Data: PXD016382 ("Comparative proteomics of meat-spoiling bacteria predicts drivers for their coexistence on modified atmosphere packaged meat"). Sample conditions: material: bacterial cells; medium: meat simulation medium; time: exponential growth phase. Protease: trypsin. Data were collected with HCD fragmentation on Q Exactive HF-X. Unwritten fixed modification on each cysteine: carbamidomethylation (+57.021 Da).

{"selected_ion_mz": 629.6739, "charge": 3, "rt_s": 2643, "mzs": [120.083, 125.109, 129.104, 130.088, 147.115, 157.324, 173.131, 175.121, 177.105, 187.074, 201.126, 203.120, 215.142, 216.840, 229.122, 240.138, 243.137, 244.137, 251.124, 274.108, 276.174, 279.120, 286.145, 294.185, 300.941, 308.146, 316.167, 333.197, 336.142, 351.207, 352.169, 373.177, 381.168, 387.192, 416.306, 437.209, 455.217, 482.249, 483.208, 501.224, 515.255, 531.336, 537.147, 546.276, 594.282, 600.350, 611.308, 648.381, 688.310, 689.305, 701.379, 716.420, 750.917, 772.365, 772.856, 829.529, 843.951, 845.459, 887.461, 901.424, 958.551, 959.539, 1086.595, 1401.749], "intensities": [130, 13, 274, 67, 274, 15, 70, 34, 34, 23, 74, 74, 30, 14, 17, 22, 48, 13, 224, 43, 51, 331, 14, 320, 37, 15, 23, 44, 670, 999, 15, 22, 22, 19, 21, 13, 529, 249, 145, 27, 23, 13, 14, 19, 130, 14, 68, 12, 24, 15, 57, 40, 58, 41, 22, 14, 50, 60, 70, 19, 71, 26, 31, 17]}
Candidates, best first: {"LSGEVSDLQLENADLKR": "very likely, 90%"}
Error: +13.4 ppm
Intensity explained: 12%
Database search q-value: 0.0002
Protein match: Uncharacterized protein (BN424_pa0060, Q84EC4)
Identified fragments:
  173.13 a2
  175.12 y1
  201.13 b2
  240.14 b3-H2O
  387.19 b4
  416.31 y3
  531.34 y4
  600.35 y10++
  701.38 y12++
  716.42 y6
  750.92 y13++
  843.95 y15++
  845.46 y7
  887.46 y16++
  958.55 y8
  1086.60 y9
  1401.75 y12